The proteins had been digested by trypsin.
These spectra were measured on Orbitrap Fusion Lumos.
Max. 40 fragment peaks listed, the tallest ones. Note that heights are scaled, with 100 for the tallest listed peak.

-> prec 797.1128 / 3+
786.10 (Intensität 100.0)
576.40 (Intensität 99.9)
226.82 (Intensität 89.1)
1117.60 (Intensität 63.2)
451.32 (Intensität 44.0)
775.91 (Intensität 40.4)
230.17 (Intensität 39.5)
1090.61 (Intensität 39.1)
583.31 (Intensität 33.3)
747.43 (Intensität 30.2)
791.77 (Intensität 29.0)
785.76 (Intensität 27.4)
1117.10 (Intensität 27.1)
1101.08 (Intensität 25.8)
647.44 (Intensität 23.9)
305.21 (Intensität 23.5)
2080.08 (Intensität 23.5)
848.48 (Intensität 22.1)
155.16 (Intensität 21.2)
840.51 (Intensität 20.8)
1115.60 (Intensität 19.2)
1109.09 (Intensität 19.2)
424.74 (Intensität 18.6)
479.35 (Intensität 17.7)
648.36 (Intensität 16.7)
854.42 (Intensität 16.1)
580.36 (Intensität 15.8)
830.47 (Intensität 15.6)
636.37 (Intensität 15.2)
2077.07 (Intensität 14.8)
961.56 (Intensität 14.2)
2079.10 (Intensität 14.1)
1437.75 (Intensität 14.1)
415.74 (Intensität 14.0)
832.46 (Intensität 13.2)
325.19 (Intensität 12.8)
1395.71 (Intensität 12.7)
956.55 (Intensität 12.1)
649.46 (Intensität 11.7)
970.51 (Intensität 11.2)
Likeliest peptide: (tmtpro)-YDQQK(tmtpro)YDIFEK(tmtpro)
Confidence in the match: 0.90
Could also be: none
Modified residues: a TMTpro tag on the N-terminus, a TMTpro tag on K5 and a TMTpro tag on K11
Intensity explained: 14%
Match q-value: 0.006
Neutral mass: 2388.317 Da
Residues the ladder does not order: Y1-D2, Q3-K5, Y6-D7, I8-F9
Peaks accounted for:
786.10 (Intensität 100.0) (unassigned)
576.40 (Intensität 99.9) (unassigned)
226.82 (Intensität 89.1) (unassigned)
1117.60 (Intensität 63.2) (unassigned)
451.32 (Intensität 44.0) (y1)
775.91 (Intensität 40.4) (unassigned)
230.17 (Intensität 39.5) (unassigned)
1090.61 (Intensität 39.1) (unassigned)
583.31 (Intensität 33.3) (b2)
747.43 (Intensität 30.2) (unassigned)
791.77 (Intensität 29.0) (unassigned)
785.76 (Intensität 27.4) (unassigned)
1117.10 (Intensität 27.1) (unassigned)
1101.08 (Intensität 25.8) (unassigned)
647.44 (Intensität 23.9) (unassigned)
305.21 (Intensität 23.5) (intact tag)
2080.08 (Intensität 23.5) (unassigned)
848.48 (Intensität 22.1) (unassigned)
155.16 (Intensität 21.2) (unassigned)
840.51 (Intensität 20.8) (y4)
1115.60 (Intensität 19.2) (unassigned)
1109.09 (Intensität 19.2) (unassigned)
424.74 (Intensität 18.6) (unassigned)
479.35 (Intensität 17.7) (unassigned)
648.36 (Intensität 16.7) (unassigned)
854.42 (Intensität 16.1) (unassigned)
580.36 (Intensität 15.8) (y2)
830.47 (Intensität 15.6) (unassigned)
636.37 (Intensität 15.2) (b5^2)
2077.07 (Intensität 14.8) (unassigned)
961.56 (Intensität 14.2) (unassigned)
2079.10 (Intensität 14.1) (unassigned)
1437.75 (Intensität 14.1) (unassigned)
415.74 (Intensität 14.0) (unassigned)
832.46 (Intensität 13.2) (unassigned)
325.19 (Intensität 12.8) (unassigned)
1395.71 (Intensität 12.7) (unassigned)
956.55 (Intensität 12.1) (unassigned)
649.46 (Intensität 11.7) (unassigned)
970.51 (Intensität 11.2) (unassigned)